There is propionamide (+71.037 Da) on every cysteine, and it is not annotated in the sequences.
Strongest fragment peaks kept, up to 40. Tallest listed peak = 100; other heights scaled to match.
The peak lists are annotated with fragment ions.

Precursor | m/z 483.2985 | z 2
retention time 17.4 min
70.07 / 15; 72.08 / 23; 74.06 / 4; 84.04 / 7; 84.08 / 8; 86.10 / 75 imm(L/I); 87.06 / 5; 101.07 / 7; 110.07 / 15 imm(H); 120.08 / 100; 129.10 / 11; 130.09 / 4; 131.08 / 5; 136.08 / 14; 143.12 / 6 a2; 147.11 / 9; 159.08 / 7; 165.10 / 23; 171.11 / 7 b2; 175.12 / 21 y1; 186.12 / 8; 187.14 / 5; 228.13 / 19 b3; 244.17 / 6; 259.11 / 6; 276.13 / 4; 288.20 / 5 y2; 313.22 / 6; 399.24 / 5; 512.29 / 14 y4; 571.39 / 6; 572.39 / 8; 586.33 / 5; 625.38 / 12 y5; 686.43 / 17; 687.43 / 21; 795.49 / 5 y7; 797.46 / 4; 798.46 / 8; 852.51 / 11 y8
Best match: LGGLLSHLR, probability 99%
Chemical formula: C43H76N14O11
Monoisotopic mass: 964.5818 Da
Precursor mass error: +0.7 ppm
Matched intensity: 35%
Bonds covered: 7 of 8
Observed mass: 964.582 Da
Order taken from the database: S6-H7

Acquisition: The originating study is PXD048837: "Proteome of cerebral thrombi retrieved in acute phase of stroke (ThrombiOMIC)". The sample under study is from Homo sapiens. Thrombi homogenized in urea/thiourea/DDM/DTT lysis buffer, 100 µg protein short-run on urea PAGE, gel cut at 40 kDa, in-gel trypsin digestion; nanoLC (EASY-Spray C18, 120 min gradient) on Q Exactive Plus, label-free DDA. Recorded for this sample: material: cerebral thrombus; clinical group: acute ischemic stroke with large vessel occlusion; treatment: mechanical thrombectomy; extract: gel portion 130-40 kDa, in-gel tryptic digest. Proteins were digested with trypsin. How were the ions fragmented? By HCD.